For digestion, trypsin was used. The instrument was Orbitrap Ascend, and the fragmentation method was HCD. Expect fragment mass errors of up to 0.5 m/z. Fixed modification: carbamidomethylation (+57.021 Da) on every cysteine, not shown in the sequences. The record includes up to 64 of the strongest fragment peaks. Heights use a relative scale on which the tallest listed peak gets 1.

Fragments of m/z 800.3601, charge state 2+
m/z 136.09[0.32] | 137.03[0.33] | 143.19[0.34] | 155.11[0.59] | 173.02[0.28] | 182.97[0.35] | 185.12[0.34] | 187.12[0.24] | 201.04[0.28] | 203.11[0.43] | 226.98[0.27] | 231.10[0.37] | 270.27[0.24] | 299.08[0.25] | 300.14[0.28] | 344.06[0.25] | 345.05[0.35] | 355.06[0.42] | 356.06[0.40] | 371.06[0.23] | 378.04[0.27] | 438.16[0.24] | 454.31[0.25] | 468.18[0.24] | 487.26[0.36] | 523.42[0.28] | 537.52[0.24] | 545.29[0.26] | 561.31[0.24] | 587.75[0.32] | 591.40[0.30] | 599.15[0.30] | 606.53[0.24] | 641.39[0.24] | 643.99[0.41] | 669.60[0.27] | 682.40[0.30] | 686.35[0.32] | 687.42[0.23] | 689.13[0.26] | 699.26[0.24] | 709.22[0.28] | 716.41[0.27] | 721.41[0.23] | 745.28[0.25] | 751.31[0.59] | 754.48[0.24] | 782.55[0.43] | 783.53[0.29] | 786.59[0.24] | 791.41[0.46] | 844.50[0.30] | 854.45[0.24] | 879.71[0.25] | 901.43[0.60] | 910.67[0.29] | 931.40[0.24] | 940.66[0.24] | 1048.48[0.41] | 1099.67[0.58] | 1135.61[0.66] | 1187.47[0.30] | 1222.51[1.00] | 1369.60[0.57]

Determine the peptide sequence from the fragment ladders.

The neutral mass calculated from the precursor m/z 800.3601 and charge 2+ is 1598.706 Da.

Beginning at water plus a proton (19.018), read the y ions from the C-terminus:
y 185.12: +166.10 = a gap (residues unknown)
y 345.05: +159.93 = C(+57.02)
y 716.41: +371.36 = a gap (residues unknown)
y 844.50: +128.09 = K/Q
y 901.43: +56.93 = G
y 1048.48: +147.05 = F
y 1135.61: +87.13 = S
y 1222.51: +86.90 = S
y 1369.60: +147.09 = F
What remains between the final y ion and the whole peptide (MH+)? 230.11 = tentatively D + D, or E + T, or M + V, order unknown

b ions in order from the N-terminus, measured from a proton (1.007):
b2 231.10: +230.09 = tentatively D + D, or E + T, or M + V, order unknown
b3 378.04: +146.94 = F

Reading, N- to C-terminus: [230.09]FSSFG(K/Q)[371.36]C[166.10] (unresolved stretches are given as masses).

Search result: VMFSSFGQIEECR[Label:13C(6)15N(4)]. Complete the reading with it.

230.09: VM, 230.109 by calculation
371.36: IEE, 371.169 by calculation
166.10: R[Label:13C(6)15N(4)], 166.109 by calculation
Peptide mass: 1598.710 Da (calculated).

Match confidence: 99%
Marked peaks:
m/z 185.12: y1+
m/z 203.11: a2+
m/z 231.10: b2+
m/z 345.05: y2+
m/z 378.04: b3+
m/z 699.26: b6+ or y5-NH3+
m/z 716.41: y5+
m/z 751.31: y12++
m/z 791.41: p-H2O++
m/z 844.50: y6+
m/z 901.43: y7+
m/z 1048.48: y8+
m/z 1135.61: y9+
m/z 1222.51: y10+
m/z 1369.60: y11+